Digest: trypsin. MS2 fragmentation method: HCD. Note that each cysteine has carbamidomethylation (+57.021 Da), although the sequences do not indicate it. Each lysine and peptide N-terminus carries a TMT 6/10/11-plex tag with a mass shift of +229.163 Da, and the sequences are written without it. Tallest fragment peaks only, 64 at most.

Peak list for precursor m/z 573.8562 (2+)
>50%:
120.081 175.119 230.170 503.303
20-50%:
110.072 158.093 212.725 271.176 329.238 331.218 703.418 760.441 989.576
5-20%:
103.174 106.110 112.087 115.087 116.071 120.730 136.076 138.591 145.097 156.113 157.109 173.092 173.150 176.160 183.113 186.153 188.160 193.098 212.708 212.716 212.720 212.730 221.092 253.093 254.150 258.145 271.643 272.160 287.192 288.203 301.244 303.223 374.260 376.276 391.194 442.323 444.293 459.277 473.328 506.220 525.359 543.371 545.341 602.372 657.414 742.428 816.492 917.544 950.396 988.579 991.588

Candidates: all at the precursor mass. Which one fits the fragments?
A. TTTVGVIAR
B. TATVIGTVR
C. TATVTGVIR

It's C: TATVTGVIR. Ion matches (b and y): 3 for A, 6 for B and 10 for C.

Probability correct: 99%
What each peak is: [(175.12, "y1"), (288.20, "y2"), (444.29, "y4"), (545.34, "y5"), (816.49, "y8"), (331.22, "b1"), (503.30, "b3"), (602.37, "b4"), (703.42, "b5"), (760.44, "b6"), (157.11, "y1-H2O"), (158.09, "y1-NH3"), (271.18, "y2-NH3"), (742.43, "b6-H2O"), (303.22, "a1"), (374.26, "a2"), (254.15, "int(ATV-H2O)"), (258.15, "int(VTG)"), (272.16, "int(ATV)"), (112.09, "imm. R-NH3"), (230.17, "intact tag")]